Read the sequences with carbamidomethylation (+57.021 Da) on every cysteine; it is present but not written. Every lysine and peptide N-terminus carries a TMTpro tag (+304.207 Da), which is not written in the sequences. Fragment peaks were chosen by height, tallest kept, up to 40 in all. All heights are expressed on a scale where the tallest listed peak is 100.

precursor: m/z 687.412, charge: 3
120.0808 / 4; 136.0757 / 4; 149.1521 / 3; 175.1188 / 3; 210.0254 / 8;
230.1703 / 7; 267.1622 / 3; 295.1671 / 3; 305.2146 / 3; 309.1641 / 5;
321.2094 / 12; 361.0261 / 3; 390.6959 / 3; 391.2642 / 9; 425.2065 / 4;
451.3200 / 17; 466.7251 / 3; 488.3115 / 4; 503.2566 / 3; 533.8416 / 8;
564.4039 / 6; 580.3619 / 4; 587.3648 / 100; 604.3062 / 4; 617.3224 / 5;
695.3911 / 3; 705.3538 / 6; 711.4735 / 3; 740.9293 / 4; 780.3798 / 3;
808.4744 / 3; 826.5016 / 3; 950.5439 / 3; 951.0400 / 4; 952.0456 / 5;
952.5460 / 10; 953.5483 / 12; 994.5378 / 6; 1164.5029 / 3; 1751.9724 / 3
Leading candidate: KTLDGELDEK [probable, 90%]
Elemental formula: C72[13C]21H157N15[15N]6O29; Monoisotopic mass: 2059.1983 Da; Protein: Laminin subunit beta-1 (Lamb1, P02469); Position in protein: 1688-1697; Precursor neutral mass: 2059.214 Da
Matched peaks: y1 451.32 | b4++ 533.84 | y6 994.54 | y2 580.36 | b8++ 740.93 | cleaved tag 305.21 | y4 808.47 | y3 695.39

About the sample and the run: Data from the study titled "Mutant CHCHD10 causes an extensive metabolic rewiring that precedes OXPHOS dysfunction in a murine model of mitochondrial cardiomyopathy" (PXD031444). Species of origin: Mus musculus. Experimental condition: material: heart. Digestion protease: trypsin. Recorded with HCD fragmentation (instrument: Orbitrap Fusion Lumos).